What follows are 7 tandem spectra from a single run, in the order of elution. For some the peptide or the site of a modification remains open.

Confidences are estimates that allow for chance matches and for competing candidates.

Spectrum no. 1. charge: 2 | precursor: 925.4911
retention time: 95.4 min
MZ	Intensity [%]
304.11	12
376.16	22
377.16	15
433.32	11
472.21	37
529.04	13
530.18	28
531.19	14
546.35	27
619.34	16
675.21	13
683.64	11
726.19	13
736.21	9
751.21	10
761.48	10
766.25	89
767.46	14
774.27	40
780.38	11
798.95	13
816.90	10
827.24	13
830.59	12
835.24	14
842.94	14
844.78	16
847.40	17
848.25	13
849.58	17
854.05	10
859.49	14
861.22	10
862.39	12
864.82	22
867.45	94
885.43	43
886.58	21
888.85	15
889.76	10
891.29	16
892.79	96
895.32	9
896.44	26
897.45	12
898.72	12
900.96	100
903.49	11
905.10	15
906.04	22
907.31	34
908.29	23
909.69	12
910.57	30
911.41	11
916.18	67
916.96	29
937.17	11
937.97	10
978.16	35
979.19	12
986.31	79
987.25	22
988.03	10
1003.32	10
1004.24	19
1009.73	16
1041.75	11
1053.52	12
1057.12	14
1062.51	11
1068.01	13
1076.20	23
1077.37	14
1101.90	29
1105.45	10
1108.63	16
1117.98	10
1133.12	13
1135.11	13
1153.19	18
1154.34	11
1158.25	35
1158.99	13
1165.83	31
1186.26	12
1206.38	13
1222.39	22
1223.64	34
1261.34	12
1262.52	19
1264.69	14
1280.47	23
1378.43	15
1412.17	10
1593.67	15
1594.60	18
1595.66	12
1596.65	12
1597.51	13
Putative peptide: [TMT6plex]-LEGPAS[Phospho]PDVELGK[TMT6plex]
Posterior probability: 99%
Runners-up: none
Formula: C73[13C]8H135N16[15N]2O28P
Marked peaks: {"y_1": 376.16, "y_2": 433.32, "b_2": 472.21, "b_3": 529.04, "y_3": 546.35, "y_4": 675.21, "b_6-H3PO4": 766.25, "y_5": 774.27, "p-H2O++": 916.18, "y_7": 986.31, "y_7 M+1": 987.25, "b_8": 1076.20, "b_10-H3PO4 or y_9-H2O": 1206.38, "y_10-H3PO4": 1223.64, "y_11-H3PO4": 1280.47, "y_11": 1378.43}

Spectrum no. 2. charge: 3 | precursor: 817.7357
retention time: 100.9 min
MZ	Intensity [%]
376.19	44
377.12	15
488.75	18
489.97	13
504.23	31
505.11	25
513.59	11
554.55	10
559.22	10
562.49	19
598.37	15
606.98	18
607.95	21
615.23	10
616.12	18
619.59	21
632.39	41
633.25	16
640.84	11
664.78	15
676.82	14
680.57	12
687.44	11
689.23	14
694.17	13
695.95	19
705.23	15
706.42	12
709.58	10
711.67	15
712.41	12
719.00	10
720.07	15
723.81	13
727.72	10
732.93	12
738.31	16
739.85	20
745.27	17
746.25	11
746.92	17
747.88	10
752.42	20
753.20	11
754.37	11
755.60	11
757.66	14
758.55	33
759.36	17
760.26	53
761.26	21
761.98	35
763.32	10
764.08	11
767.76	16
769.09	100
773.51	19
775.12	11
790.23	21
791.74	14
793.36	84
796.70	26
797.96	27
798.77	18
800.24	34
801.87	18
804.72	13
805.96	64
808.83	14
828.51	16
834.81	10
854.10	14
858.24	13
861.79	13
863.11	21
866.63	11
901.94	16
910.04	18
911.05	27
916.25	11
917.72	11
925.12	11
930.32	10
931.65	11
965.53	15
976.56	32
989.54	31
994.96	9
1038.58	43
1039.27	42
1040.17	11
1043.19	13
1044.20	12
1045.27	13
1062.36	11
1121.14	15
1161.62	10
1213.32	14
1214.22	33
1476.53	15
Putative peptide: [TMT6plex]-IM[Oxidation]SS[Phospho]IGEGIDFSQEQQK[TMT6plex]
Posterior probability: 50%
Runners-up: [TMT6plex]-IM[Oxidation]S[Phospho]SIGEGIDFSQEQQK[TMT6plex] (confidence 50%)
Marked peaks (first sequence): {"y_1": 376.19, "y_1 M+1": 377.12, "y_2": 504.23, "b_3-H2O": 559.22, "y_3": 632.39, "y_3 M+1": 633.25, "b_10++": 664.78, "b_11-H3PO4++": 689.23, "b_12-H3PO4++": 732.93, "b_11++": 738.31, "y_11++": 769.09, "y_12++": 797.96, "y_6": 976.56, "b_16-H3PO4++": 989.54, "b_16++": 1038.58}

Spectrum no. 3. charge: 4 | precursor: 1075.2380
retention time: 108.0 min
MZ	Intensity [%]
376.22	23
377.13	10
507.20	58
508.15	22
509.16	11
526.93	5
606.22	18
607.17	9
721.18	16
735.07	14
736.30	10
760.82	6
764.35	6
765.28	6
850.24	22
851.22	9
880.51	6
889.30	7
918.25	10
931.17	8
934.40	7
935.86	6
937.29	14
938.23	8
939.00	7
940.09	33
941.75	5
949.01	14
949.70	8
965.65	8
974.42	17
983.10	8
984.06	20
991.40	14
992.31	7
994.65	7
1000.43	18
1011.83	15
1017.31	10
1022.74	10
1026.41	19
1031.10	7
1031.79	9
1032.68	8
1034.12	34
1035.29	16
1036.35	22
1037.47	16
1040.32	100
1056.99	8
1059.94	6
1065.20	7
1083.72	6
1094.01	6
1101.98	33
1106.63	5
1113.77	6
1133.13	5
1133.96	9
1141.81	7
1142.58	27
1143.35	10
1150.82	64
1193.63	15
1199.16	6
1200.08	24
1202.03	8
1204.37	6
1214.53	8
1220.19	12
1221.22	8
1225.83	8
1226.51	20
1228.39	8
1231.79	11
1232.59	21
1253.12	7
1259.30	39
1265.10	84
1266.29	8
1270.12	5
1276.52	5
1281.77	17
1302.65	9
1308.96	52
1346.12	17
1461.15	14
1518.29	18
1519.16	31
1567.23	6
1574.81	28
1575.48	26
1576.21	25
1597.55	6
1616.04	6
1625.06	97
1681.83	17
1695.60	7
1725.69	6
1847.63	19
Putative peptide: [TMT6plex]-QTSDSSVGVNHVSS[Phospho]TTSLGEDYEDDDLVNSDEVMK[TMT6plex]
Posterior probability: 30%
Runners-up: [TMT6plex]-QTSDSSVGVNHVSSTTSLGEDY[Phospho]EDDDLVNSDEVMK[TMT6plex] (confidence 15%); [TMT6plex]-QTSDSSVGVNHVSST[Phospho]TSLGEDYEDDDLVNSDEVMK[TMT6plex] (confidence 10%); [TMT6plex]-QTSDSSVGVNHVSSTT[Phospho]SLGEDYEDDDLVNSDEVMK[TMT6plex] (confidence 10%)
Marked peaks (first sequence): {"y_1": 376.22, "y_2": 507.20, "y_2 M+1": 508.15, "y_3": 606.22, "y_3 M+1": 607.17, "b_12++": 721.18, "b_13++": 764.35, "y_5": 850.24, "y_5 M+1": 851.22, "b_7": 934.40, "y_6": 937.29, "y_6 M+1": 938.23, "b_16++": 949.01, "b_8-NH3": 974.42, "b_8": 991.40, "b_18-H2O++ or b_18-NH3++": 1040.32, "y_17++": 1101.98, "b_20-H2O++": 1133.13, "b_20++": 1141.81, "b_21-H3PO4++ or y_8": 1150.82, "b_10": 1204.37, "y_21++": 1302.65, "b_26++": 1518.29, "b_27++": 1574.81, "b_28-H3PO4++": 1575.48, "b_33-H3PO4++": 1847.63}

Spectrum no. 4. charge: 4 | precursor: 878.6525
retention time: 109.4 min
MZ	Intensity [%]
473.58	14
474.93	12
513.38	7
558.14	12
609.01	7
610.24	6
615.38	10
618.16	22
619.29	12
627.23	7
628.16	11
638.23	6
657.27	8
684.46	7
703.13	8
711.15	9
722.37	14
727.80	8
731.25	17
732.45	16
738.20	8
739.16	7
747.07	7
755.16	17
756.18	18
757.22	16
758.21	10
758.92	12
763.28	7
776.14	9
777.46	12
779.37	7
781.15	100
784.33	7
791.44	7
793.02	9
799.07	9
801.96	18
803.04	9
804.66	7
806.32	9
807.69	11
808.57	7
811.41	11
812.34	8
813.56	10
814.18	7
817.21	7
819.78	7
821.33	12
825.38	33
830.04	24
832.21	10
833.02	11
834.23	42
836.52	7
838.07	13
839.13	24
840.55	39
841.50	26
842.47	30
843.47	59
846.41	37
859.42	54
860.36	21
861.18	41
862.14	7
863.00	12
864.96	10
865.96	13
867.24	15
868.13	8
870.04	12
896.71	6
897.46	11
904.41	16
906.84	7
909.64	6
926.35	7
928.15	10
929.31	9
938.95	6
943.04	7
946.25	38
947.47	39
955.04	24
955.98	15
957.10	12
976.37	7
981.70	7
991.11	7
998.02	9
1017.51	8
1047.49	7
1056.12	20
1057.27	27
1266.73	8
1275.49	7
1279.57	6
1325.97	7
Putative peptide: [TMT6plex]-SSVDIQSPEGGDNSVPLSSIEQTPNEES[Phospho]SNV
Posterior probability: 15%
Runners-up: [TMT6plex]-SSVDIQSPEGGDNSVPLSSIEQTPNEESS[Phospho]NV (confidence 15%); [TMT6plex]-SSVDIQSPEGGDNS[Phospho]VPLSSIEQTPNEESSNV (confidence 10%); [TMT6plex]-SSVDIQSPEGGDNSVPLSSIEQT[Phospho]PNEESSNV (confidence 10%)
Marked peaks (first sequence): {"b_4": 618.16, "b_4 M+1": 619.29, "b_5": 731.25, "b_15-H2O++": 842.47, "b_6": 859.42, "b_6 M+1": 860.36, "b_7": 946.25, "b_17-H2O++": 947.47, "y_8": 955.04, "y_8 M+1": 955.98, "y_9": 1056.12}

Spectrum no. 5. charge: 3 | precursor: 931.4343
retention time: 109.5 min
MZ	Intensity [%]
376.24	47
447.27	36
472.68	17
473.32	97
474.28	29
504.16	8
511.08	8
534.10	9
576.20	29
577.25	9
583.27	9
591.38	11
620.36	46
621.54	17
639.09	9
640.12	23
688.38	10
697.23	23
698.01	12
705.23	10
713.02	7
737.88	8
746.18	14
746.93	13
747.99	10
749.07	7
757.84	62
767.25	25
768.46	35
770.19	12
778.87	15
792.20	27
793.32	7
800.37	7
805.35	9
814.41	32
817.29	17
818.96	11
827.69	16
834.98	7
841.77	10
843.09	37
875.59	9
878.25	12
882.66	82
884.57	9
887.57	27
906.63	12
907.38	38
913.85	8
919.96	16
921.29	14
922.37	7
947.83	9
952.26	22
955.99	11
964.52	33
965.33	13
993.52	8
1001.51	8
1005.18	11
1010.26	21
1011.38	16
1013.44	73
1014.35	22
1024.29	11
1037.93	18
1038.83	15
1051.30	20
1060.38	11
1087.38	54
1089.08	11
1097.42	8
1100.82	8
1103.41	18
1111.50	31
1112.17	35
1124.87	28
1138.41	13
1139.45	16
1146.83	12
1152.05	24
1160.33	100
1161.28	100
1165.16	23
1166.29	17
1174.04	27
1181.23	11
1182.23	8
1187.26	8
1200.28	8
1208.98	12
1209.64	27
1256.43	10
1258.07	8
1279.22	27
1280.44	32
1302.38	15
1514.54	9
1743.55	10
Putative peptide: [TMT6plex]-GSHQMS[Phospho]LDNPDYQQDFFPK[TMT6plex]
Posterior probability: 98%
Runners-up: none
Formula: C115[13C]8H181N28[15N]2O40PS
Marked peaks: {"y_1": 376.24, "y_2": 473.32, "y_2 M+1": 474.28, "b_3": 511.08, "b_8++": 583.27, "b_9-H3PO4++": 591.38, "y_3": 620.36, "y_3 M+1": 621.54, "b_10-H3PO4++ or b_9++": 640.12, "b_11-H3PO4++": 697.23, "b_11++": 746.18, "y_10++": 757.84, "y_4": 767.25, "b_5": 770.19, "b_12-H3PO4++": 778.87, "y_11++": 814.41, "b_12-H2O++": 818.96, "b_12++": 827.69, "b_13-H3PO4++": 843.09, "y_5": 882.66, "b_14-H3PO4++": 907.38, "b_14++": 955.99, "b_15-H3PO4++": 964.52, "y_6-NH3": 993.52, "b_15++": 1013.44, "b_16-H3PO4++": 1037.93, "b_16++": 1087.38, "b_17-H3PO4++": 1111.50, "y_7": 1138.41, "b_17++ or b_18-H3PO4++": 1160.33, "y_17-H3PO4++": 1161.28, "b_18++": 1208.98}

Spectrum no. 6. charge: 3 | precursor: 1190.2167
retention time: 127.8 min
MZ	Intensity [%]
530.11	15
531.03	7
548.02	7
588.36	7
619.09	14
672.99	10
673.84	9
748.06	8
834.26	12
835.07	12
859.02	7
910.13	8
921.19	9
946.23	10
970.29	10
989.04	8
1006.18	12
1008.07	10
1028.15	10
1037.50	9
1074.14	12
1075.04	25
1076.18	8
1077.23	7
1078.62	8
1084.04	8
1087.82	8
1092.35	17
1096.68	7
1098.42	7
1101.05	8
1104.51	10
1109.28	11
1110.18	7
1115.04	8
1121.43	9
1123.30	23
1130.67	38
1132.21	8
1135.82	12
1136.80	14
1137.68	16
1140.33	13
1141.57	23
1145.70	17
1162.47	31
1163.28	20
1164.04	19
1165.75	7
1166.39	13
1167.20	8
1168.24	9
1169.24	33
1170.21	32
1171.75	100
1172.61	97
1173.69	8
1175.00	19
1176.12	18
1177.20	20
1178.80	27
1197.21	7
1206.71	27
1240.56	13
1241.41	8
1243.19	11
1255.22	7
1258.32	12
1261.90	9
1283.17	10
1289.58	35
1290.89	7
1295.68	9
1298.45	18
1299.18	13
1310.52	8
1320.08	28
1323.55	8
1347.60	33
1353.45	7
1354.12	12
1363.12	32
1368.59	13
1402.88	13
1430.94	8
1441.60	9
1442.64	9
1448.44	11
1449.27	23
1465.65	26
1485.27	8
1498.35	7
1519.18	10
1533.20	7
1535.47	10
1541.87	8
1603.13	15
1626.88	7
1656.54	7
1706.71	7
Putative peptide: [Acetyl]-M[Oxidation]EASAAEQPSS[Phospho]PPPPLGDHC[Carbamidomethyl]IHDGDFVVLK[TMT6plex]
Posterior probability: 90%
Runners-up: [Acetyl]-M[Oxidation]EASAAEQPS[Phospho]SPPPPLGDHC[Carbamidomethyl]IHDGDFVVLK[TMT6plex] (confidence 10%)
Formula: C149[13C]4H236N38[15N]O53PS2
Marked peaks (first sequence): {"b_5-H2O": 530.11, "b_5-H2O M+1": 531.03, "b_5": 548.02, "y_3": 588.36, "b_6": 619.09, "y_12++": 835.07, "y_14++": 921.19, "y_25+++": 1008.07, "y_17++": 1075.04, "y_18++": 1123.30, "y_19++": 1171.75, "y_20++": 1255.22, "y_21-H2O++": 1289.58, "y_22-H3PO4++ or y_21++": 1298.45, "b_24++": 1310.52, "b_13-H3PO4": 1323.55, "y_22++": 1347.60, "b_26++": 1441.60}

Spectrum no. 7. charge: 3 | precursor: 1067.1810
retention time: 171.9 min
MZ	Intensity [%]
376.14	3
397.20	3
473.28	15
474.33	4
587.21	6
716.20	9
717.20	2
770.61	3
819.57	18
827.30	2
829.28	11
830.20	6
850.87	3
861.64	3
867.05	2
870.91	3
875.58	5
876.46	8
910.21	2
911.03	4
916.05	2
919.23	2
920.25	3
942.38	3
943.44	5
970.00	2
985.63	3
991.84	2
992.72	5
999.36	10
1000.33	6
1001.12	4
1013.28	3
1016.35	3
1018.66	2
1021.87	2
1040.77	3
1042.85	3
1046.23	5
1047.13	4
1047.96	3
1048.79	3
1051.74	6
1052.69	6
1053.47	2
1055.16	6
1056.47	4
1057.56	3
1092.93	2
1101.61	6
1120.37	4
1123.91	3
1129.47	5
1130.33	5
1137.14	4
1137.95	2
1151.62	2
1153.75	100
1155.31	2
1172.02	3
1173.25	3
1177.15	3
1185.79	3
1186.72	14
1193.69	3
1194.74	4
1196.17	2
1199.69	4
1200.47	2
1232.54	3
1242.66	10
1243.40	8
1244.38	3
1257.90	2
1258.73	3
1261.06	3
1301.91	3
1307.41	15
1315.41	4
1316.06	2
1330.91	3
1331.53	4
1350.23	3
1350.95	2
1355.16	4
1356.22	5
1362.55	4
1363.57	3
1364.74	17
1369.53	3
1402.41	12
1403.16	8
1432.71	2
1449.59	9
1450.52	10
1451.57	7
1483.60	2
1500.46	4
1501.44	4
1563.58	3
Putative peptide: [TMT6plex]-S[Phospho]PWSMDENLMHISYEAGILENPK[TMT6plex]
Posterior probability: 80%
Runners-up: [TMT6plex]-SPWS[Phospho]MDENLMHISYEAGILENPK[TMT6plex] (confidence 20%)
Marked peaks (first sequence): {"y_1": 376.14, "y_2": 473.28, "y_2 M+1": 474.33, "y_3": 587.21, "y_4": 716.20, "y_4 M+1": 717.20, "b_11++": 819.57, "y_5": 829.28, "y_5 M+1": 830.20, "b_13++": 919.23, "y_6": 942.38, "y_7": 999.36, "y_7 M+1": 1000.33, "b_6": 1013.28, "b_15-H3PO4++": 1016.35, "b_16-H3PO4++": 1051.74, "b_19++": 1242.66, "b_20-H3PO4++": 1257.90, "b_20++": 1307.41, "y_10": 1362.55, "b_9": 1369.53, "b_10-H3PO4 or y_22++": 1402.41, "y_11": 1449.59, "y_11 M+1": 1450.52, "b_10": 1500.46, "b_10 M+1": 1501.44}

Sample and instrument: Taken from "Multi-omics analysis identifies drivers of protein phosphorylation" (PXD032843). Biological source: Mus musculus. The sample: strain: Collaborative Cross strains (mixed in multiplex); material: liver; treatment: fasted 6 hours; extract: Fe-NTA phosphopeptide enrichment; multiplexed samples: male and female mice of 58 Collaborative Cross strains plus pooled reference. Protein cleavage by trypsin. The peptide ions were fragmented by CID. Fragment m/z values are accurate only to about 0.5.